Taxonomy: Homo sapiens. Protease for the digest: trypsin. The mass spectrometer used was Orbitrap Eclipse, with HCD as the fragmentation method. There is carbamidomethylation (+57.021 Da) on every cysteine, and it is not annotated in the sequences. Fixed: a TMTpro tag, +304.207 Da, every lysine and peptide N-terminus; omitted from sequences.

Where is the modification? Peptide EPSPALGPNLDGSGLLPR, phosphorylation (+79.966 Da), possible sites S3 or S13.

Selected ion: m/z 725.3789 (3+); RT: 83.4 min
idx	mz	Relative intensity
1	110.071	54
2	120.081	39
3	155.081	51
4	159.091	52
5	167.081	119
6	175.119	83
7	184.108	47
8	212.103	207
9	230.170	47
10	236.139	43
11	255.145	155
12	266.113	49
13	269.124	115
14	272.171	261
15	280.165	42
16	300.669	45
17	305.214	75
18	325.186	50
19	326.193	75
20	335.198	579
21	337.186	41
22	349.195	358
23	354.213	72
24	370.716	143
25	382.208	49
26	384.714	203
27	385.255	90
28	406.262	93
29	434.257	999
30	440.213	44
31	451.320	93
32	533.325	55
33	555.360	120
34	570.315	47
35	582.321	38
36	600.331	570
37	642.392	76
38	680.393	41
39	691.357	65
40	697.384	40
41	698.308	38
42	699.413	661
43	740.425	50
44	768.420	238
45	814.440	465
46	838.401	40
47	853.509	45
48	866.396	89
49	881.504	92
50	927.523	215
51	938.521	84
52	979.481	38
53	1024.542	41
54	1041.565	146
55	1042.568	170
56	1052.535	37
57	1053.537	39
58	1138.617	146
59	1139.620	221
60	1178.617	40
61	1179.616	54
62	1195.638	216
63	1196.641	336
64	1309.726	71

Agreement with y7 at 699.413, y8 at 814.440 and y12 at 1195.638 is found for S3 but not for S13. The location is S3: EPS[+79.9663]PALGPNLDGSGLLPR.

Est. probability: 99%
Peak identities: internal GP at 155.081, y1 at 175.119, internal PN-CO at 184.108, internal PN at 212.103, y2-NH3 at 255.145, internal GPN at 269.124, y2 at 272.171, tag ion at 305.214, internal PNL at 325.186, internal LGPN at 382.208, y3 at 385.255, a1 at 406.262, b1 at 434.257, internal PNLD at 440.213, y5 at 555.360, b3-H3PO4 at 600.331, y6 at 642.392, b4-H3PO4 at 697.384, b3 at 698.308, y7 at 699.413, b5-H3PO4 at 768.420, y8 at 814.440, a5 at 838.401, b5 at 866.396, b6-H3PO4 at 881.504, y9 at 927.523, b7-H3PO4 at 938.521, b6 at 979.481, y10-NH3 at 1024.542, y10 at 1041.565, y10 isotope at 1042.568, y11 at 1138.617, y12-NH3 at 1178.617, y12-NH3 isotope at 1179.616, y12 at 1195.638